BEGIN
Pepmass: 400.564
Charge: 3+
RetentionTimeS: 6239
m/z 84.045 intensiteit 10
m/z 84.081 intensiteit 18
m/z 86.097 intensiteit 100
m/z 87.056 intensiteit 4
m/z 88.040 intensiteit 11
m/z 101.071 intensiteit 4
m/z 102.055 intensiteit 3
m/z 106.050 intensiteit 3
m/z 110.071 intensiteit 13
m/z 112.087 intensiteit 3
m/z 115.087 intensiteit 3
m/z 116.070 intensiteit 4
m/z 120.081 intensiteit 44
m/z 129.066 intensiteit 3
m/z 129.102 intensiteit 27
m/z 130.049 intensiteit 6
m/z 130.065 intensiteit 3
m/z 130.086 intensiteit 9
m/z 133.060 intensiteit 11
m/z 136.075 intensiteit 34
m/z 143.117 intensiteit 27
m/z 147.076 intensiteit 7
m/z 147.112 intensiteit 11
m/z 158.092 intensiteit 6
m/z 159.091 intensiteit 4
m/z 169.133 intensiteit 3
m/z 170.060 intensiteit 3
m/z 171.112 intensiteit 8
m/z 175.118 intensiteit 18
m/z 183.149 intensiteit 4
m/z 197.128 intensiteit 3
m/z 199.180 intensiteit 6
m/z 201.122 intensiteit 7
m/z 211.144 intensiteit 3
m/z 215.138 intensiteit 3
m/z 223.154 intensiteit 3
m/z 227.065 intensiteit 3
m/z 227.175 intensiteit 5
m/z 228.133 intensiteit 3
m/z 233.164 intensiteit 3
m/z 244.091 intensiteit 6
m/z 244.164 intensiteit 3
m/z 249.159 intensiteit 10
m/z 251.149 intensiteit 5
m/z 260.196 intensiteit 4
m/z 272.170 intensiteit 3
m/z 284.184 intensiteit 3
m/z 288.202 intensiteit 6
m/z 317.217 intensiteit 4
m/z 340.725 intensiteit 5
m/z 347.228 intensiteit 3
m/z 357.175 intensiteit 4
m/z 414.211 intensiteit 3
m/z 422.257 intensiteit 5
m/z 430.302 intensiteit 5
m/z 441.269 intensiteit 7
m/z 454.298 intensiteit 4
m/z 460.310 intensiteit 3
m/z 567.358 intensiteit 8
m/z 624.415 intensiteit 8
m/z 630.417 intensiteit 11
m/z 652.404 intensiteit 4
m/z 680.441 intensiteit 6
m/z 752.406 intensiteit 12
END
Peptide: DQLYLHIGLK (0.99)
Elemental formula: C56H90N14O15; Backbone bonds with an ion: 8 of 9; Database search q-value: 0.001; Observed mass: 1198.670 Da; Stretches of unproven order: D1-Q2
Interpreted peaks: 84.05: immonium Q-NH3 | 84.08: immonium K-NH3 | 86.10: immonium L/I | 88.04: a1 | 101.07: immonium Q | 110.07: immonium H | 129.10: y1-H2O | 130.09: y1-NH3 | 136.08: immonium Y | 143.12: internal-IG-CO | 147.11: y1 | 171.11: internal-IG | 223.15: internal-LH-CO | 227.07: b2-NH3 | 244.09: b2 | 251.15: internal-LH | 260.20: y2 | 284.18: y5 2+ | 317.22: y3 | 340.73: y6 2+ | 357.18: b3 | 414.21: internal-YLH | 422.26: y7 2+ | 430.30: y4 | 567.36: y5 | 680.44: y6

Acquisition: The origin of the sample is Mus musculus. Sample details: genotype: wild type. Enzyme used for proteolysis: trypsin. Fragment spectra were generated by HCD and measured on Q Exactive Plus.